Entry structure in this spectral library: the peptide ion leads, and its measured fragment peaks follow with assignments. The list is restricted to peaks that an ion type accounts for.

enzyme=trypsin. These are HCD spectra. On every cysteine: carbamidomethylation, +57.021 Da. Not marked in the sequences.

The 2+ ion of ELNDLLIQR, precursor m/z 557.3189
(871.496,100) (y7) / (757.460,35) (y6) /
(642.431,36) (y5) / (529.346,81) (y4) /
(454.195,39) (b4-H2O) / (416.262,63) (y3) /
(303.177,43) (y2) / (215.139,95) (a2) /
(175.119,61) (y1) / (101.071,61) (imm(Q))
Confidence: 99%

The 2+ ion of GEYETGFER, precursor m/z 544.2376
(901.404,41) (y7) / (738.341,38) (y6) /
(720.331,12) (y6-H2O) / (609.299,63) (y5) /
(508.249,24) (y4) / (187.071,22) (b2) /
(175.119,27) (y1) / (159.077,23) (a2) /
(136.076,100) (imm(Y)) / (120.081,17) (imm(F))
Confidence: 99%